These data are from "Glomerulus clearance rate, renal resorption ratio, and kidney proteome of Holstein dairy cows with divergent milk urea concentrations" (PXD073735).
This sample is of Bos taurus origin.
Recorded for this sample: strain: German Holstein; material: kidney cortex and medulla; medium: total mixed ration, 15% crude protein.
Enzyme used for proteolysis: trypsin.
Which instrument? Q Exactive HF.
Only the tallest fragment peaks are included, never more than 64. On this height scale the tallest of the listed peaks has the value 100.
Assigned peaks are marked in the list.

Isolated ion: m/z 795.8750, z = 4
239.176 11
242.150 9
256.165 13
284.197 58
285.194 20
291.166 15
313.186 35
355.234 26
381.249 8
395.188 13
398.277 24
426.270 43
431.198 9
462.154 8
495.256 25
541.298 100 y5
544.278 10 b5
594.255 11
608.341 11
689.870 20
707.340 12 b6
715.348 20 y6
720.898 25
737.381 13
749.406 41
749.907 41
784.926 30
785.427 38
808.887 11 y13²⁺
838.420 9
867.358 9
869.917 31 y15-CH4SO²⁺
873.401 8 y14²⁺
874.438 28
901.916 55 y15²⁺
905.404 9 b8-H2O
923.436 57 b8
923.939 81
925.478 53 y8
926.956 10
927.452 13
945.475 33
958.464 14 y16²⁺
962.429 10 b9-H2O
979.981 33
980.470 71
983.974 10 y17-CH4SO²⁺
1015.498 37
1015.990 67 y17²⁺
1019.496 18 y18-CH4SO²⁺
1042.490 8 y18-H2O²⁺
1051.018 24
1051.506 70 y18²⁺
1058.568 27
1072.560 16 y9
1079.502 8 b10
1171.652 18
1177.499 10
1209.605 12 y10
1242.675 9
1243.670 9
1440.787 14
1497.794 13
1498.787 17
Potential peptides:
* ALIDMYSEGVADLGEM(ox)IM(ox)HFPLC(pam)PPAEK (0.99)
Modifications: oxidation on M16, oxidation on M18 and propionamide on C23 | Elemental formula: C140H218N32O44S4 | Calculated monoisotopic mass: 3179.4688 Da | Precursor error: +0.7 ppm | Share of listed intensity explained: 37% | Cleavages seen: 14 of 27 | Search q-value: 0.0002 | From protein: Glutathione S-transferase A1 (GSTA1, Q28035) | Organism: Bos taurus | Measured neutral mass: 3179.471 Da